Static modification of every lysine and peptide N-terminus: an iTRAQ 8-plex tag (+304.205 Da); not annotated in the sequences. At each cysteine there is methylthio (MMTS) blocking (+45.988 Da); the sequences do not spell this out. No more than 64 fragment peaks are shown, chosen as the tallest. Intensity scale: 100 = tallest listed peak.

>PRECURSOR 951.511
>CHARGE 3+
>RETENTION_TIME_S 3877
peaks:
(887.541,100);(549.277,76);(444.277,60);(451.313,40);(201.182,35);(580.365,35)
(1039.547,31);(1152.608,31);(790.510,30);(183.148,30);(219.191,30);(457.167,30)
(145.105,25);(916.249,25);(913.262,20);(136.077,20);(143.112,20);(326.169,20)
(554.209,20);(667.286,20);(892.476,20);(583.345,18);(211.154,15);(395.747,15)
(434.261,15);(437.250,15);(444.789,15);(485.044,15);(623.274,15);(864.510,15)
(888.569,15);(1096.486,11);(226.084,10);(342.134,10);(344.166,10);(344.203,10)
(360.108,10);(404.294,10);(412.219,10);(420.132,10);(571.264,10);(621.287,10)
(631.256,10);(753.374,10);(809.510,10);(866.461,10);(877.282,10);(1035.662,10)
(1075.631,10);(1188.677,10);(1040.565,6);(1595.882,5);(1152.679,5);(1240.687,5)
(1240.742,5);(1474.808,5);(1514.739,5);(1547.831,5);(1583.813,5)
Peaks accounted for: 451.313 -> y1 +K | 580.365 -> y2 +E | 790.510 -> y4 +PI | 395.747 -> y4++ | 887.541 -> y5 +P | 444.277 -> y5++ | 1474.808 -> y10 | 434.261 -> b1 +E | 549.277 -> b2 +D | 892.476 -> b5 +PFV | 1039.547 -> b6 +F | 1152.608 -> b7 +I | 326.169 -> internal DPL | 554.209 -> internal PEDDP
Match: EDPFVFIPEDDPLFPPIEK (0.99)
PTMs: only the fixed ones
Bonds covered: 10 of 18
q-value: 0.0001
Order not shown by the fragments: P3-V5, P8-E9, D10-F14, P16-I17

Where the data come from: Sample species: Homo sapiens. Sample conditions: strain: Calu-3; material: cells. For digestion, trypsin was used. The instrument used was TripleTOF 5600.